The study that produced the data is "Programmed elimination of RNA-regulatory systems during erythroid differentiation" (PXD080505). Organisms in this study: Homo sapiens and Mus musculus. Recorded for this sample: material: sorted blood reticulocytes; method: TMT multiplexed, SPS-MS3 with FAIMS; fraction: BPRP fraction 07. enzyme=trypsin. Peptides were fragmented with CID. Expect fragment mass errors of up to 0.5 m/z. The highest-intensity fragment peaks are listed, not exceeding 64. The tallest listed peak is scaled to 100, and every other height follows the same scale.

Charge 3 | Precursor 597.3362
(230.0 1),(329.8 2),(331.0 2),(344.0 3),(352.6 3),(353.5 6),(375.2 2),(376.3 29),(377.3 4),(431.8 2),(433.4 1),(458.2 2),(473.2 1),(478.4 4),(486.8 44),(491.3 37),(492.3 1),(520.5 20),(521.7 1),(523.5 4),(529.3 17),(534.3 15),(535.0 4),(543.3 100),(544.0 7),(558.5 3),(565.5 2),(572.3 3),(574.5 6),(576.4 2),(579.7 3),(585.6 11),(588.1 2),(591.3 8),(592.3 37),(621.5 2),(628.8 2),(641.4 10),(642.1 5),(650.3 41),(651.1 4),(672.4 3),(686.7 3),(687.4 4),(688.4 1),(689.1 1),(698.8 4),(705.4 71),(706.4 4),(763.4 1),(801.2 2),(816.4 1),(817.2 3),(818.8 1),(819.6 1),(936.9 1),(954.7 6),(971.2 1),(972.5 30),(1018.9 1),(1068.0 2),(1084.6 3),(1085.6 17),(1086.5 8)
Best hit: [TMT6plex]-EALEENGIITDK[TMT6plex]
Conf.: near certain
Chemical formula: C72[13C]8H134N16[15N]2O27
Calculated monoisotopic mass: 1788.9875 Da
Matched intensity: 74%
Bonds covered: 7 of 11
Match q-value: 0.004
Source protein: Lymphokine-activated killer T-cell-originated protein kinase (Pbk, Q9JJ78)
Residues: 215-226
Species: Mus musculus
Residues the ladder does not order: E1-E4, E5-N6
Explained peaks: 376.3: y1; 377.3: y1 iso1; 458.2: b6++; 486.8: b7++; 491.3: y2; 492.3: y2 iso1; 534.3: b8-H2O++; 543.3: b3 or b8++; 592.3: y3; 641.4: b10-H2O++; 650.3: b10++; 672.4: b4; 687.4: y4-H2O; 688.4: y4-H2O iso1; 698.8: b11-H2O++; 705.4: y4; 706.4: y4 iso1; 972.5: b7; 1085.6: b8; 1086.5: b8 iso1